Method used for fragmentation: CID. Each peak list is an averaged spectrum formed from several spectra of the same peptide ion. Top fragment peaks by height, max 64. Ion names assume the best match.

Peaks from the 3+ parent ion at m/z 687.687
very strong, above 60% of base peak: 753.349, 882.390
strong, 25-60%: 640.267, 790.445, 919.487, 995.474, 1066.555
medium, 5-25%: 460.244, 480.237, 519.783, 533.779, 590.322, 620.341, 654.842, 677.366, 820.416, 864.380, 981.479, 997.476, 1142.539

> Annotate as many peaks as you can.
460.244 b(9)++, 480.237 y(4), 533.779 b(10)++, 590.322 b(11)++, 620.341 b(6), 640.267 y(5), 654.842 b(12)++, 677.366 b(7), 753.349 y(6), 790.445 b(8), 864.380 y(7)-H2O, 882.390 y(7), 919.487 b(9), 981.479 y(17)++, 995.474 y(8), 1066.555 b(10), 1142.539 y(9)

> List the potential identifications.
VGNLHVGIEFLELC[Carbamidomethyl]GFEK [secure, 99%]

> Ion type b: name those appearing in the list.
b6, b7, b8, b9, b10, b11 and b12.

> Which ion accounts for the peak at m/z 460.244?
m/z 460.244 is assigned as b(9)++, that is, the first 9 residues (VGNLHVGIE), charge 2+.